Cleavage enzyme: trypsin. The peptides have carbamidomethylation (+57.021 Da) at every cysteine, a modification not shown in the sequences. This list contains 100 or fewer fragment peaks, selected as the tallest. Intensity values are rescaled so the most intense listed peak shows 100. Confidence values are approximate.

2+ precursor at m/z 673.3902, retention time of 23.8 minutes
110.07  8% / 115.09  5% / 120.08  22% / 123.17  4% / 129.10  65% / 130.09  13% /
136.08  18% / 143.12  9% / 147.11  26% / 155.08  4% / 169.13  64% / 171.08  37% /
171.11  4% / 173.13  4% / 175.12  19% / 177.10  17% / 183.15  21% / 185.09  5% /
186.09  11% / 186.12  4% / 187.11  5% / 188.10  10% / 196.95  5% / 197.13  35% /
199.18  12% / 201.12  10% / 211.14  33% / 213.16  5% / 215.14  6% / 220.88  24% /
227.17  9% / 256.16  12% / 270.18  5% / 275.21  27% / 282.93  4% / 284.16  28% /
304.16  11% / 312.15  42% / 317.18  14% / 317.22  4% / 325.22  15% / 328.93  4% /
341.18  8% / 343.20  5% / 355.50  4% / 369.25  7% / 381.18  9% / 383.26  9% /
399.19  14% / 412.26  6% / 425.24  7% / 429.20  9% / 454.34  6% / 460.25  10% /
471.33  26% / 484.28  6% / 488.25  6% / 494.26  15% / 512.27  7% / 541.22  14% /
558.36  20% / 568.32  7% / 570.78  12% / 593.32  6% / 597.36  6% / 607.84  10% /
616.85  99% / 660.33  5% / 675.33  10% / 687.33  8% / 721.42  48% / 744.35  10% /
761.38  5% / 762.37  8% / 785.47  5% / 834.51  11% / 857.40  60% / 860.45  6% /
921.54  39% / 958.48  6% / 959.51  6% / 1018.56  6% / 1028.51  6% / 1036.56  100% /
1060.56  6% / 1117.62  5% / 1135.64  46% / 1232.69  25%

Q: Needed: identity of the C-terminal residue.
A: Lysine, K.

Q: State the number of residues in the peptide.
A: 12 residues.

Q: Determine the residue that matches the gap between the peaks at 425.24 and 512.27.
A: For a gap of 87.03, the match is serine (S), with residue mass 87.03.

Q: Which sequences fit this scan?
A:
  IPVDSIYSPVKK, probability 99%

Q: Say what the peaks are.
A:
y1	147.11
y2	275.21
y4	471.33
y5	558.36
y6	721.42
y7	834.51
y8	921.54
y9	1036.56
y10	1135.64
y10++	568.32
y11	1232.69
y11++	616.85
b2	211.14
b4	425.24
b5	512.27
y1-H2O	129.10
y1-NH3	130.09
y9-H2O	1018.56
y10-H2O	1117.62
y11-H2O++	607.84
b5-H2O	494.26
a2	183.15
a5	484.28
internal PV-CO	169.13
internal SI-CO	173.13
internal SP	185.09
internal PV	197.13
internal SI	201.12
internal SPV	284.16
internal PVD	312.15
internal PVK	325.22
internal PVDS	399.19
internal SPVK	412.26
internal PVDSIY	675.33
immonium Y	136.08

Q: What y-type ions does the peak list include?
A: y1, y2, y4, y5, y6, y7, y8, y9, y10 and y11.

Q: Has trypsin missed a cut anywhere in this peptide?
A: 1 missed, following K11.

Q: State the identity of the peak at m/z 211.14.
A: The annotation at m/z 211.14 is b2, which stands for the first 2 residues (IP), charge 1+.